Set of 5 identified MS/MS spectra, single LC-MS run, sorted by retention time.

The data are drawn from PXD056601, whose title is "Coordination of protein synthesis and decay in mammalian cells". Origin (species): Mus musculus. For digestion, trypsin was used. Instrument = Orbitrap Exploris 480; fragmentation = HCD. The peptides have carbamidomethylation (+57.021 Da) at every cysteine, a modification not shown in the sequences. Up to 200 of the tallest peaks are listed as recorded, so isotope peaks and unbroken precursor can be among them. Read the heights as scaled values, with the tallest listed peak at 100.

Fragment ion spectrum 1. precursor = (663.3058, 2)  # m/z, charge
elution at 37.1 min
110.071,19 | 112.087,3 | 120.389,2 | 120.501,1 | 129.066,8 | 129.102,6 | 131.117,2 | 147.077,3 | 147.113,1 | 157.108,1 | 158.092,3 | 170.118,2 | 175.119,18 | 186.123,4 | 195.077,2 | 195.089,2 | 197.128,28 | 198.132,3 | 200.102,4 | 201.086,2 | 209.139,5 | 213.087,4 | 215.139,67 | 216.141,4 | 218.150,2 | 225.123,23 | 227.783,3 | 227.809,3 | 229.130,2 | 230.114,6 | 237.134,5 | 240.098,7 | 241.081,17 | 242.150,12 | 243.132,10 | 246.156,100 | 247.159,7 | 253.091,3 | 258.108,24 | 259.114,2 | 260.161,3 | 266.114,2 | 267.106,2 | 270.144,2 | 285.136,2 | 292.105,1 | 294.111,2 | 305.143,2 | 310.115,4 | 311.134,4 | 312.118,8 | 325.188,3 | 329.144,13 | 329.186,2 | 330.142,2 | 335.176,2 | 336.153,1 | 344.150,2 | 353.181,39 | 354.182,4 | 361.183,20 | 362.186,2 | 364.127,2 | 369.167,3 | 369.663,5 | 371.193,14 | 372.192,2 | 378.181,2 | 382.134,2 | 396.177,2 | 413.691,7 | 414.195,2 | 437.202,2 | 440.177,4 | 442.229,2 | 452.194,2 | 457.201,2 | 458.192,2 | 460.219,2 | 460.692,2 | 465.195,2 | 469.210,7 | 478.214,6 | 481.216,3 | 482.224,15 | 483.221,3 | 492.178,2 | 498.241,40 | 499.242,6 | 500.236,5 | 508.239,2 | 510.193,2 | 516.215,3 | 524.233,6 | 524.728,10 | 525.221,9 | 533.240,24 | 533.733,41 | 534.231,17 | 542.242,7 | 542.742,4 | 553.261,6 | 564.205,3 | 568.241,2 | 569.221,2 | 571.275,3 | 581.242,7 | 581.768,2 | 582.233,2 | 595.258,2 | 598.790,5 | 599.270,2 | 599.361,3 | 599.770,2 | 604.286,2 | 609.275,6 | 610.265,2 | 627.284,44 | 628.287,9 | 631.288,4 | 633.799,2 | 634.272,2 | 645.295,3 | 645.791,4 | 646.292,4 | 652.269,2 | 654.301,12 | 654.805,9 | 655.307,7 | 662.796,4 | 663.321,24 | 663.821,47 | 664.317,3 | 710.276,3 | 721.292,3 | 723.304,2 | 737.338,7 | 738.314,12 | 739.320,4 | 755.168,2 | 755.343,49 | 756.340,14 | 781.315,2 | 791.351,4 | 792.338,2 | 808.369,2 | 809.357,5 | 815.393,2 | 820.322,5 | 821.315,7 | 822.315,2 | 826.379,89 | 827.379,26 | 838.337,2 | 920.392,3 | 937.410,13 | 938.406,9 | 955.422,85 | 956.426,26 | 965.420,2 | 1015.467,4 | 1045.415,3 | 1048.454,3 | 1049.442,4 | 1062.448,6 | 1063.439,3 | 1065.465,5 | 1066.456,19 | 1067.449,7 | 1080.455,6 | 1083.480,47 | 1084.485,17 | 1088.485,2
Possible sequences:
1. ELQEAQEHDAR, 0.99
Theoretical neutral mass: 1324.6008 Da; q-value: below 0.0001; Source protein: Tyrosine-protein phosphatase non-receptor type 23 (Ptpn23, Q6PB44); Protein positions: 1253-1263; Stretches of unproven order: none
Fragment annotation: y2 246.156 | y7 826.379 | y8 955.422 | a2 215.139 | y6 755.343 | y9 1083.480 | y5 627.284 | y9-NH3++ 533.733 | y4 498.241 | b3-H2O 353.181 | y8 isotope 956.426 | y7 isotope 827.379 | y9-H2O++ 533.240 | internal QE 258.108 | b2-H2O 225.123 | y3 361.183 | y9-NH3 1066.456 | immonium H 110.071 | y1 175.119 | y9-NH3++ isotope 534.231 | y9 isotope 1084.485 | b4-H2O 482.224 | y6 isotope 756.340 | b3 371.193 | y8-H2O 937.410 | internal QEA 329.144 | internal LQ 242.150 | prec-H2O++ 654.301 | y6-NH3 738.314 | b2 243.132 | prec-H2O++ isotope 654.805 | y5 isotope 628.287 | y8-H2O isotope 938.406 | y9++ 542.242 | y9-NH3 isotope 1067.449 | prec-H2O++ 2nd isotope 655.307 | y7++ 413.691 | y6-H2O 737.338 | y2 isotope 247.159 | internal QE-H2O 240.098 | y8-H2O++ 469.210 | b5-H2O 553.261 | internal QE-CO 230.114 | y4 isotope 499.242 | b9 1080.455 | y8++ 478.214 | y5-H2O 609.275 | b9-H2O 1062.448 | y9-H2O 1065.465 | y6-NH3++ 369.663 | b4 500.236 | y7-NH3 809.357 | y10++ 598.790 | b3-H2O isotope 354.182 | a2 isotope 216.141 | internal QEA-H2O 311.134 | y9++ isotope 542.742 | y6-NH3 isotope 739.320 | internal AQ 200.102 | internal HD 253.091 | b5 571.275 | y1-NH3 158.092 | y4-NH3 481.216 | b9-NH3 1063.439 | y6-H2O++ 369.167 | b8++ 483.221 | immonium R-NH3 112.087 | internal EHD-H2O 364.127 | y7++ isotope 414.195 | internal EA 201.086 | y2-NH3 229.130 | internal QEHD 510.193 | internal QE isotope 259.114 | internal LQEA 442.229 | y7-H2O 808.369 | y3 isotope 362.186 | y5-H2O++ 305.143 | internal EH 267.106 | internal QEAQ 457.201 | internal EHD 382.134 | y1-H2O 157.108

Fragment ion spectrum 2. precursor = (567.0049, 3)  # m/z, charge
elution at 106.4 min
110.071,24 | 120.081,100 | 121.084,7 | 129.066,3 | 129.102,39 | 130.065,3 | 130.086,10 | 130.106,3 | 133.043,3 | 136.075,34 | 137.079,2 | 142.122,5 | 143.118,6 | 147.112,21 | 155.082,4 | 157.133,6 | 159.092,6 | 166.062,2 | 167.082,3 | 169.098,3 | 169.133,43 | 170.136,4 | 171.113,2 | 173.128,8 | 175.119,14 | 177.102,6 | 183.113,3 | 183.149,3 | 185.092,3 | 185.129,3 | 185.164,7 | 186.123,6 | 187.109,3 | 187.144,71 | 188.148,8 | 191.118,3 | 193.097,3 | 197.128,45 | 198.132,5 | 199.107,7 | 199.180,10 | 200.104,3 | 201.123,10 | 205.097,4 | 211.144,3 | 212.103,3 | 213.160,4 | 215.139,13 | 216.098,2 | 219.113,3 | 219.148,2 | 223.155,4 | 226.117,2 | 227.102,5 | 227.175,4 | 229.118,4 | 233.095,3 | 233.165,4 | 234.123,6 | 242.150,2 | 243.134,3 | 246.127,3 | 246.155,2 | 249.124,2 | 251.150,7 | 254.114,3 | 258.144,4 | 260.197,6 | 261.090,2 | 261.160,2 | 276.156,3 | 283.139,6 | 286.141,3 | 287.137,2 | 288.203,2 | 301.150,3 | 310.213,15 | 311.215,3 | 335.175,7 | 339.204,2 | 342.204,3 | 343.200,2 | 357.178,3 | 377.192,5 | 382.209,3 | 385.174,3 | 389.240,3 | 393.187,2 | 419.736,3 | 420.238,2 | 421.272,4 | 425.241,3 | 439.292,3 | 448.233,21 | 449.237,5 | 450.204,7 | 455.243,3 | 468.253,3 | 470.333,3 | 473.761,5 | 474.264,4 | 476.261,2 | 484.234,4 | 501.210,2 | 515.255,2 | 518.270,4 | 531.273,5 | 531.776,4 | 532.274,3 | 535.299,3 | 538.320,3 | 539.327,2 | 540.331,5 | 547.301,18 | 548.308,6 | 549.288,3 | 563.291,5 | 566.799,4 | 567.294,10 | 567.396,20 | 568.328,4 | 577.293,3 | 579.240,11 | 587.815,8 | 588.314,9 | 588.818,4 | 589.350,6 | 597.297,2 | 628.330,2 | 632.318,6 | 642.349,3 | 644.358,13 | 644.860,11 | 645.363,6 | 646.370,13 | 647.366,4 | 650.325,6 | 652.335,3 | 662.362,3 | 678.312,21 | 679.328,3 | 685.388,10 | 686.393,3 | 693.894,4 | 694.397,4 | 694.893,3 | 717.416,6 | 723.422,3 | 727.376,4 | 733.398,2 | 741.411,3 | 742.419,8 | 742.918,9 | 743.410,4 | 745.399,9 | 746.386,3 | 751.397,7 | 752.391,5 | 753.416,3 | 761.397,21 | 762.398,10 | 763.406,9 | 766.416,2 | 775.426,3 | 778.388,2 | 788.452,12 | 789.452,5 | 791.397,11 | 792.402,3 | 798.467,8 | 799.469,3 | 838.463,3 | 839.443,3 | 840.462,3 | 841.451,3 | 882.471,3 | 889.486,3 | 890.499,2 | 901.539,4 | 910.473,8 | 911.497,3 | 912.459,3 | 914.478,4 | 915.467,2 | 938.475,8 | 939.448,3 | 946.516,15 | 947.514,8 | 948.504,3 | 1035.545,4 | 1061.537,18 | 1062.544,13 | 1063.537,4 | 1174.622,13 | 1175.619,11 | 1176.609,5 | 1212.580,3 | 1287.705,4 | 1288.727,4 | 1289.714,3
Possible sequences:
1. LSLKDQLIAQSLLEK, 0.90
Theoretical neutral mass: 1697.9927 Da; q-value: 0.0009; Source protein: Rho guanine nucleotide exchange factor 18 (Arhgef18, Q6P9R4); Protein positions: 858-872; Stretches of unproven order: L1-S2, L3-Q6, S11-L12
Fragment annotation: y1-H2O 129.102 | y1 147.112 | y7 788.452 | b2 201.123 | b6 685.388 | y1-NH3 130.086 | b7 798.467 | a2 173.128 | y5 589.350 | y6 717.416 | y7 isotope 789.452 | y2-H2O 258.144 | y8 901.539 | y3 389.240 | y2 276.156 | b6 isotope 686.393 | b7 isotope 799.469 | y1-H2O isotope 130.106 | b2-H2O 183.113 | b6++ 343.200
Looks chimeric with: TIPVILDGKDVVAMAR, charge 3, m/z 566.66; its peaks: y1 175.119 | b2 215.139 | y2 246.155 | y4 448.233 | y5 547.301 | y6 646.370 | y7 761.397 | y9 946.516 | y10 1061.537 | y11 1174.622 | y12 1287.705

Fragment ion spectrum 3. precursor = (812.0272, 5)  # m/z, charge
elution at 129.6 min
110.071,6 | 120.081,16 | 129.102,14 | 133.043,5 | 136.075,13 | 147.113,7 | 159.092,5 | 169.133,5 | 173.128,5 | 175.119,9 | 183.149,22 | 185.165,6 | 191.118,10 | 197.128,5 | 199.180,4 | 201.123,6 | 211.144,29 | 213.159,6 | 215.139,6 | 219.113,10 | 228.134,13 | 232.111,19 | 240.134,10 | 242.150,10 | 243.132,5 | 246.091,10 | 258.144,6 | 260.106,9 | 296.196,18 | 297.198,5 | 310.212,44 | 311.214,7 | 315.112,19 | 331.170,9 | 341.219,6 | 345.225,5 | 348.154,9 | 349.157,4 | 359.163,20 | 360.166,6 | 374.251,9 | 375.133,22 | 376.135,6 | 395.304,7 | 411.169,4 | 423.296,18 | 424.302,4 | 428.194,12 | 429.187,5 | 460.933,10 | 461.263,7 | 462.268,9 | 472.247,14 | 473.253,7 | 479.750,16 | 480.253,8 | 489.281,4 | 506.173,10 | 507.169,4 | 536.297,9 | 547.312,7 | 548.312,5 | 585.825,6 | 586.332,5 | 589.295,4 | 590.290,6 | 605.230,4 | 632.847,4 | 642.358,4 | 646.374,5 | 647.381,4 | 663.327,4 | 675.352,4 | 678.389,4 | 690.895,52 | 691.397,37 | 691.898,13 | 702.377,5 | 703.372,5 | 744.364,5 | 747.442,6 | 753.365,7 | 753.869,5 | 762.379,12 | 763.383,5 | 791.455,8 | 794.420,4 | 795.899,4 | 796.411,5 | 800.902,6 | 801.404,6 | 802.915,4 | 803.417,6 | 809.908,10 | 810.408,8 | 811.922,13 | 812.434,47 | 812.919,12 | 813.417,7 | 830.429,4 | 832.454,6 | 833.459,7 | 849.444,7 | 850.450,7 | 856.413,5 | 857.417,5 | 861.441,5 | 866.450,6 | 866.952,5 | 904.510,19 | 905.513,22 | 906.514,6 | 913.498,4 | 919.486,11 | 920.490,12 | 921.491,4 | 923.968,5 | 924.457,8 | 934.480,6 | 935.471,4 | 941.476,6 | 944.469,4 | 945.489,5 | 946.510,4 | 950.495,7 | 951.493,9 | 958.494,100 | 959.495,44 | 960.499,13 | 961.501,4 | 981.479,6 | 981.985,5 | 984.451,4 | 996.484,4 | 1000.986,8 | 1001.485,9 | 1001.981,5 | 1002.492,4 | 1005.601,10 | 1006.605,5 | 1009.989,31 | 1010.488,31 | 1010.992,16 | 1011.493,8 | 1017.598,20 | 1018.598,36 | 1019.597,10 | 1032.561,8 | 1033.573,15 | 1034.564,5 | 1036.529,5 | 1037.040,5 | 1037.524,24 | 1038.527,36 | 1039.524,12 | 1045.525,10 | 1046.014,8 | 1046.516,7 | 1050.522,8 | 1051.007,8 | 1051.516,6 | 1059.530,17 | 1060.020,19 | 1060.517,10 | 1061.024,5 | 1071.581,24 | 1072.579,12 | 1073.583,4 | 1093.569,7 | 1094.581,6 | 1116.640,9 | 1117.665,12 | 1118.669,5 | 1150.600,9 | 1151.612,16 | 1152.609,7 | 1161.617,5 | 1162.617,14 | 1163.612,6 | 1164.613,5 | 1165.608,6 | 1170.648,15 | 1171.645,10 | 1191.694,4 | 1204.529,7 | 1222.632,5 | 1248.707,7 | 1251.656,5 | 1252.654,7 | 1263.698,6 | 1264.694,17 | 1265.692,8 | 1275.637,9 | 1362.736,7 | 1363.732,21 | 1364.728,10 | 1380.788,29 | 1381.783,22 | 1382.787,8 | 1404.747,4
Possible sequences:
1. EKEYLQTLHFDTLLDDGVINMSIPIVLPVSADDKAR, 0.90
Theoretical neutral mass: 4055.0925 Da; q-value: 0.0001; Source protein: 3'-phosphoadenosine 5'-phosphosulfate synthase 2 (Papss2, A0A494BB18); Protein positions: 275-310; Stretches of unproven order: E1-K2, E3-L5, Q6-T12, N20-S22, P24-I25, S30-A31, K34-A35
Fragment annotation: y9 958.494 | y13++ 690.895 | internal PIV 310.212 | y9 isotope 959.495 | y13++ isotope 691.397 | b17++ 1009.989 | b17++ isotope 1010.488 | y13 1380.788 | y10 1071.581 | y13 isotope 1381.783 | internal IPIV 423.296 | b18++ 1059.530 | y9++ 479.750 | b17++ 2nd isotope 1010.992 | b31+++ 1151.612 | immonium F 120.081 | y11 1170.648 | y4-NH3 472.247 | y9 2nd isotope 960.499 | immonium Y 136.075 | y13++ 2nd isotope 691.898 | y7 762.379 | y10 isotope 1072.579 | b2-H2O 240.134 | y11 isotope 1171.645 | b13++ 809.908 | y13+++ 460.933 | y1 175.119 | y10++ 536.297 | b17-H2O++ isotope 1001.485 | y3 374.251 | b13++ isotope 810.408 | y13 2nd isotope 1382.787 | b18-H2O++ 1050.522 | b18-NH3++ 1051.007 | internal QTLH 480.253 | b17++ 3rd isotope 1011.493 | b17-H2O++ 1000.986 | y4-NH3 isotope 473.253 | b12++ 753.365 | internal PIV isotope 311.214 | b14++ 866.450 | b16++ 981.479 | y11++ 585.825 | immonium H 110.071 | b13-H2O++ isotope 801.404 | b2 258.144 | b18-NH3++ isotope 1051.516 | y14++ 747.442 | b13-H2O++ 800.902 | y9-NH3 941.476 | y7-H2O 744.364 | y11++ isotope 586.332 | b17-H2O++ 2nd isotope 1001.981 | b12++ isotope 753.869 | y7 isotope 763.383 | b14++ isotope 866.952 | b16++ isotope 981.985 | y8 861.441 | b15++ 923.968 | y4 489.281 | y10 2nd isotope 1073.583 | y9 3rd isotope 961.501 | y17++ 913.498 | b5 663.327 | internal IPIV isotope 424.302
Looks chimeric with: CVDMVISELISTVR, charge 2, m/z 811.42; its peaks: b2 260.106 | b3 375.133 | y4 462.268 | b4 506.173 | y8 904.510 | y9 1017.598 | y12 1362.736

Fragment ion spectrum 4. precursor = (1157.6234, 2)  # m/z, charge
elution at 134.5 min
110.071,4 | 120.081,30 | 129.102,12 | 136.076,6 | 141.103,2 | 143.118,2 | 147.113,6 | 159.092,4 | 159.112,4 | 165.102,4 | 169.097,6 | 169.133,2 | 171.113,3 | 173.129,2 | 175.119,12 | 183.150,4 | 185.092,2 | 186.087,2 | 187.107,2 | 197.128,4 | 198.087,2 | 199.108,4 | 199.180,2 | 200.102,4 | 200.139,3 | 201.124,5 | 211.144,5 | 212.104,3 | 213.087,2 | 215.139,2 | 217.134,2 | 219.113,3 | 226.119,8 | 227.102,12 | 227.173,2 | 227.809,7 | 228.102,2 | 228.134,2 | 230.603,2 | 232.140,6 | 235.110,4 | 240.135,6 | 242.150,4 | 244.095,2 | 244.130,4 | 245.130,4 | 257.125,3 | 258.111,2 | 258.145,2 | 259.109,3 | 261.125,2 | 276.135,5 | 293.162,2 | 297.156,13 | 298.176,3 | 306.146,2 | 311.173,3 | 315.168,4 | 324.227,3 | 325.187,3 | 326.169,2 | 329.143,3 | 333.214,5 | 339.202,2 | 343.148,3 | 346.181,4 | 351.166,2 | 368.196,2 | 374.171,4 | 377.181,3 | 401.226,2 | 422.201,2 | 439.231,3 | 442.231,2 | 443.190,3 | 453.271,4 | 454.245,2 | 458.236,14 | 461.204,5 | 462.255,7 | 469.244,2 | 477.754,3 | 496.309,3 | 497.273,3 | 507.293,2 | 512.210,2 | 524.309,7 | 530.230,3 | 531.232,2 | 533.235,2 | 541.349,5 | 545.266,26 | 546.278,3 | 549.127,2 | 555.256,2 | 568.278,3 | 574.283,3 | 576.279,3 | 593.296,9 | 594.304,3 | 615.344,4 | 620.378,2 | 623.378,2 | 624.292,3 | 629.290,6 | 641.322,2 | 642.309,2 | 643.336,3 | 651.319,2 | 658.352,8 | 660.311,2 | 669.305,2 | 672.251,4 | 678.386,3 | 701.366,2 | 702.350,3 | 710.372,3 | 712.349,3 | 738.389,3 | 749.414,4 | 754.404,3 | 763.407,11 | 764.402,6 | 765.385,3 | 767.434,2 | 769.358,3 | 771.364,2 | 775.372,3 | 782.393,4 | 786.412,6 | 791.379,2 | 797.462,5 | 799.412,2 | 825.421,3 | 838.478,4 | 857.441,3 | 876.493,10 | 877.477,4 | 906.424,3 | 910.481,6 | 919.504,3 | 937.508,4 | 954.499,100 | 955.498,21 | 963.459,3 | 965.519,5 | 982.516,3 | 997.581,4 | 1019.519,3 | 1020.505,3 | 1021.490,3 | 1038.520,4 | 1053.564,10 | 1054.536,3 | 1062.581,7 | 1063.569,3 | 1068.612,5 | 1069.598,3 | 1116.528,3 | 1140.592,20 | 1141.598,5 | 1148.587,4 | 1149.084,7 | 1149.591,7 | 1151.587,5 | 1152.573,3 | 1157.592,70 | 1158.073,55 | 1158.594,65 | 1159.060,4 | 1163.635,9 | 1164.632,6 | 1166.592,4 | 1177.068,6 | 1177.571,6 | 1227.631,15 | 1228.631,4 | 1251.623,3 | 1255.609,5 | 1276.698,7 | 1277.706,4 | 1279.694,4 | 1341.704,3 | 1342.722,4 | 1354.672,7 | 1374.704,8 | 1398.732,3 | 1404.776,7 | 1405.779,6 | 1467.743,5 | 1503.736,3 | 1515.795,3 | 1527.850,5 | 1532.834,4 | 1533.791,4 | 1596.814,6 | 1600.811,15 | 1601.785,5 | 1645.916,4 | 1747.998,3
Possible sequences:
1. (-17.03)-QKAQETLQQLTSVLGLMESVK, 0.99
Theoretical neutral mass: 2313.2250 Da; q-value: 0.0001; Source protein: Perilipin-3 (Plin3, Q9DBG5); Protein positions: 267-287; Stretches of unproven order: Q1-K2, S12-V13, G15-L16, S19-V20
Fragment annotation: y1-H2O 129.102 | y7 763.407 | y8 876.493 | y11 1163.635 | y5 593.296 | y10 1062.581 | y4 462.255 | y13 1404.776 | b2 240.135 | y1 147.113 | y11 isotope 1164.632 | y13 isotope 1405.779 | y3 333.214 | y14 1532.834 | y15 1645.916 | b9 1038.520 | b9-H2O 1020.505 | b18-H2O++ 982.516 | b4 439.231 | y14-NH3 1515.795 | b9-NH3 1021.490 | b3 311.173 | b5 568.278 | b7-NH3 765.385 | y5 isotope 594.304 | b3-H2O 293.162 | b4-NH3 422.201

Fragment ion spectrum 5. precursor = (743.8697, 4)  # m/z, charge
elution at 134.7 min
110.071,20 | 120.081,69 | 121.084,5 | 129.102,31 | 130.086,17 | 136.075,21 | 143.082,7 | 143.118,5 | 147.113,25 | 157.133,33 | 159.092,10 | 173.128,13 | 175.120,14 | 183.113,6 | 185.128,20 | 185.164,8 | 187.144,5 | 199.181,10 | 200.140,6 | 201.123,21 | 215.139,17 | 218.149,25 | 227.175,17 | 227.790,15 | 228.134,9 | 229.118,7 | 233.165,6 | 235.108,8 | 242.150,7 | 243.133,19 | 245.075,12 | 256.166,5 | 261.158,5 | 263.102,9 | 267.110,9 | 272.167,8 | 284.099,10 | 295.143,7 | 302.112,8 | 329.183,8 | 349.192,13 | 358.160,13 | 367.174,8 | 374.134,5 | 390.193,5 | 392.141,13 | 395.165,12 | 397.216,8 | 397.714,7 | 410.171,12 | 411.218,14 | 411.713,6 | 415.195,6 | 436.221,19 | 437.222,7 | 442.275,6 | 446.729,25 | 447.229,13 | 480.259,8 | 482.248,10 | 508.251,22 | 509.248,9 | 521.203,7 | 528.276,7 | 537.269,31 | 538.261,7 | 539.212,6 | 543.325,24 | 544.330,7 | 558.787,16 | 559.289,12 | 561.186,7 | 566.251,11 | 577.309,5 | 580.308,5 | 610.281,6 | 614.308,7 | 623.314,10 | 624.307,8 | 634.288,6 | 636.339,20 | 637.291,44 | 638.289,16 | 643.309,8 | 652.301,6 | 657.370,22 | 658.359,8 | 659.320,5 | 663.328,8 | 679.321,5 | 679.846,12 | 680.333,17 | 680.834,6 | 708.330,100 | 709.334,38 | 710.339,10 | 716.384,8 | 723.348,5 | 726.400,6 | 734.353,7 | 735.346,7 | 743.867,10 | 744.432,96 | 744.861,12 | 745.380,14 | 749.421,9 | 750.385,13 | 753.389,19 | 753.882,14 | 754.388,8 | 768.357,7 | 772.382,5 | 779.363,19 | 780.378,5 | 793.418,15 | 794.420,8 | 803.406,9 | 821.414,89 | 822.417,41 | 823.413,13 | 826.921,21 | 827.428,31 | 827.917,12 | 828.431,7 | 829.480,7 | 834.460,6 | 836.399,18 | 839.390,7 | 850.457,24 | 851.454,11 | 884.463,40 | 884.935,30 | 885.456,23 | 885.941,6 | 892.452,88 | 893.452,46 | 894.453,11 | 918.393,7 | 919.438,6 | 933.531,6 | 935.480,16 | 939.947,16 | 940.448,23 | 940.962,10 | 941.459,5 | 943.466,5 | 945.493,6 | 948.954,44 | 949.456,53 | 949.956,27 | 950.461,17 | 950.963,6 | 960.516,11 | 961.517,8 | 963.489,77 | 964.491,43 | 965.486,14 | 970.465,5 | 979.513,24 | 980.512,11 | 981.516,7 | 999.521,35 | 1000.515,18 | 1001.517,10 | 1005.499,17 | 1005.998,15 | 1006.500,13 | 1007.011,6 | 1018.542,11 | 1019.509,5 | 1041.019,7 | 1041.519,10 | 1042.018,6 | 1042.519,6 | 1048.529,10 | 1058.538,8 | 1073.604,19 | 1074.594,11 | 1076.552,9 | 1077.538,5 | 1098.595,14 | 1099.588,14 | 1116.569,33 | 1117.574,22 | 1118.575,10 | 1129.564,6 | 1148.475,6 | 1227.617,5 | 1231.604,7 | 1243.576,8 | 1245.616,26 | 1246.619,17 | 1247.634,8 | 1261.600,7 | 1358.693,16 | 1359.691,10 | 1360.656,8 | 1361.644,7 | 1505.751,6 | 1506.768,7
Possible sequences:
1. AADHLEALAAIEDFFLEHETLVTSMAK, 0.99
Theoretical neutral mass: 2971.4637 Da; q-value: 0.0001; Source protein: Translation initiation factor eIF2B subunit epsilon (Eif2b5, Q8CHW4); Protein positions: 635-661; Stretches of unproven order: D3-H4, E12-D13, E19-T20
Fragment annotation: b7 708.330 | b8 821.414 | b9 892.452 | b10 963.489 | immonium F 120.081 | y16++ isotope 949.456 | b9 isotope 893.452 | y16++ 948.954 | b6 637.291 | b10 isotope 964.491 | b8 isotope 822.417 | b7 isotope 709.334 | internal AL-CO 157.133 | y10 1116.569 | y5 537.269 | y14++ isotope 827.428 | y1-H2O 129.102 | y16++ 2nd isotope 949.956 | y11 1245.616 | b9++ 446.729 | y1 147.113 | y2 218.149 | y9 979.513 | y16-NH3++ 940.448 | b5 508.251 | y10 isotope 1117.574 | y14++ 826.921 | y2-NH3 201.123 | internal AL 185.128 | y6 636.339 | immonium H 110.071 | y4 436.221 | internal LE 243.133 | y13++ 753.389 | y16++ 3rd isotope 950.461 | y1-NH3 130.086 | a7 680.333 | y11 isotope 1246.619 | y17++ 1005.499 | internal TL 215.139 | y12 1358.693 | y10++ 558.787 | y16-H2O++ 939.947 | b6 isotope 638.289 | y17++ isotope 1005.998 | a8 793.418 | b10 2nd isotope 965.486 | y3 349.192 | y17++ 2nd isotope 1006.500 | internal IED 358.160 | b8 2nd isotope 823.413 | b9++ isotope 447.229 | y10++ isotope 559.289 | y12++ 679.846 | internal ED 245.075 | internal DFF 410.171 | b4 395.165 | b9 2nd isotope 894.453 | y9 isotope 980.512 | b10++ 482.248 | y10 2nd isotope 1118.575 | y12 isotope 1359.691 | b7 2nd isotope 710.339 | y18++ isotope 1041.519 | prec++++ 743.867 | y11++ 623.314 | b8-H2O 803.406 | internal EH 267.110 | internal DF 263.102 | y7 749.421 | a5 480.259 | internal DF-CO 235.108 | a8 isotope 794.420 | a4 367.174 | internal FF 295.143 | y4 isotope 437.222 | b2 143.082 | y18++ 1041.019 | b14++ 734.353 | y9 2nd isotope 981.516 | y11-H2O++ 614.308 | y18++ 3rd isotope 1042.519 | internal FL-CO 233.165 | y18++ 2nd isotope 1042.018 | y13 1505.751 | y2-H2O 200.140 | internal EDFF 539.212 | immonium F isotope 121.084 | internal ALA 256.166 | internal FL 261.158 | internal TL-CO 187.144
Looks chimeric with: LLLEVSYEAIVDGGINPASLR, charge 3, m/z 743.74; its peaks: y1 175.120 | b2 227.175 | y5 543.325 | y6 657.370 | y10 999.521 | b9 1018.542 | y11 1098.595